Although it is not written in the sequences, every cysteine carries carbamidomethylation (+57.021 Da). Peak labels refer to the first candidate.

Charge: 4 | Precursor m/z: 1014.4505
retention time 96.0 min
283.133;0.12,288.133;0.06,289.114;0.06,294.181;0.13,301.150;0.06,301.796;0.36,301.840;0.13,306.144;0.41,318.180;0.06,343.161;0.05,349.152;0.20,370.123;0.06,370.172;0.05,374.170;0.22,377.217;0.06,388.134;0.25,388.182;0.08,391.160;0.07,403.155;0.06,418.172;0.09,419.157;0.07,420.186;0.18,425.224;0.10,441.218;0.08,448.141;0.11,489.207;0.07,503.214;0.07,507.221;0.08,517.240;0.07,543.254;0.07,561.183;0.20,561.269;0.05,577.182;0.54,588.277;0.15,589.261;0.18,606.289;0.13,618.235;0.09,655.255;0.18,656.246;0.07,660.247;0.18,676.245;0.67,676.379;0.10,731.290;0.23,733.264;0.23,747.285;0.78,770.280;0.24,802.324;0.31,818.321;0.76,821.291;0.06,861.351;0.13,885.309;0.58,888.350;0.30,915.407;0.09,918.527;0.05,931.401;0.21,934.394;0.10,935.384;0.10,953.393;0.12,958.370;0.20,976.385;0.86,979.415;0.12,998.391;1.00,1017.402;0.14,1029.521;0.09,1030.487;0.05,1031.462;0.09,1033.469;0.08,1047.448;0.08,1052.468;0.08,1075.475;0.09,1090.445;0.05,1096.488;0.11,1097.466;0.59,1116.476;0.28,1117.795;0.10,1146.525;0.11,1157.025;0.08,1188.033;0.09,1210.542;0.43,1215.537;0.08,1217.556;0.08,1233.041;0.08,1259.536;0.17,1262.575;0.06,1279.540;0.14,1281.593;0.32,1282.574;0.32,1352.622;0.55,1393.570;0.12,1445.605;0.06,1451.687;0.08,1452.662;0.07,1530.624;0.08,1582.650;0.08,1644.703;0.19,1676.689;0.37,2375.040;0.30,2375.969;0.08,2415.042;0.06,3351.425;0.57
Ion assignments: 294.181 [y2], 425.224 [y3], 888.350 [y7], 1017.402 [y8], 1116.476 [y9], 1279.540 [y10], 1393.570 [y11], 1530.624 [y12], 953.393 [y15++], 2375.040 [y19], 1188.033 [y19++], 301.150 [b3], 388.182 [b4], 606.289 [b6], 1075.475 [b19++], 1052.468 [y9-CH4SO], 1215.537 [y10-CH4SO], 370.172 [b4-H2O], 517.240 [b5-H2O], 588.277 [b6-H2O], 589.261 [b6-NH3]
ID: VSNSFAVPFEEDDKDPSVWFLDHNYVESM[+15.9949]NDMFK
Match confidence: 50%
Next best: VSNSFAVPFEEDDKDPSVWFLDHNYVESMNDM[+15.9949]FK (40%)
From protein: MPN domain-containing protein (SMACR_02307, A0A8S9A0N4); Protein positions: 58-91; Species: Sordaria macrospora

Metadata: Taxon: Sordaria macrospora. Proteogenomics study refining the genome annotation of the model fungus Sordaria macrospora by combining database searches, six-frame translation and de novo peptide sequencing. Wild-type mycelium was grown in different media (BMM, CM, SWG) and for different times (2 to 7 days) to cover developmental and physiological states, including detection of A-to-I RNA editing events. Experimental condition: strain: R19027 (wild type); genotype: wild type; genome: PRJNA391581; material: mycelium; time: 7 days; medium: BMM liquid medium; method: trypsin digestion, pH 8. Peptides were produced with trypsin as the protease.